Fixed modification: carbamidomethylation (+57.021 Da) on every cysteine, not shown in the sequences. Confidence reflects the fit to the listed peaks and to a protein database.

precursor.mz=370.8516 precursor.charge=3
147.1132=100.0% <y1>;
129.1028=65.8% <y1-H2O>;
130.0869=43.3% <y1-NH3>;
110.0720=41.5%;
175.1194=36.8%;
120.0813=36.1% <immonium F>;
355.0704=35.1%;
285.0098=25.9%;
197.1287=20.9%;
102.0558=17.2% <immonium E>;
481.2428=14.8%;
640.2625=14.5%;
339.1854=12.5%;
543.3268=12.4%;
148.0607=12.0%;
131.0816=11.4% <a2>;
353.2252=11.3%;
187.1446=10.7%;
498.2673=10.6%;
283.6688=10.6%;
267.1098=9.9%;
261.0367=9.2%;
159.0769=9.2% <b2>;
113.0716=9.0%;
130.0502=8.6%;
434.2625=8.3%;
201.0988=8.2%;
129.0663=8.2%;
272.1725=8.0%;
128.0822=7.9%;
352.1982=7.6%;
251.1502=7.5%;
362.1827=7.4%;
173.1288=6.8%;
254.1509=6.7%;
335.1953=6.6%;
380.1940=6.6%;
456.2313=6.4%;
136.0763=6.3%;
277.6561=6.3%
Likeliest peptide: GTFDNAETKK (low, 60%)

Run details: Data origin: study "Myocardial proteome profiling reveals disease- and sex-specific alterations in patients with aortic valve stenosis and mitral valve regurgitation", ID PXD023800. Sample origin: Homo sapiens. Sample details: run type: pooled QC; method: Q Exactive HF-X, label-free data-dependent acquisition, unfractionated. The proteins had been digested by trypsin. The fragmentation method was HCD.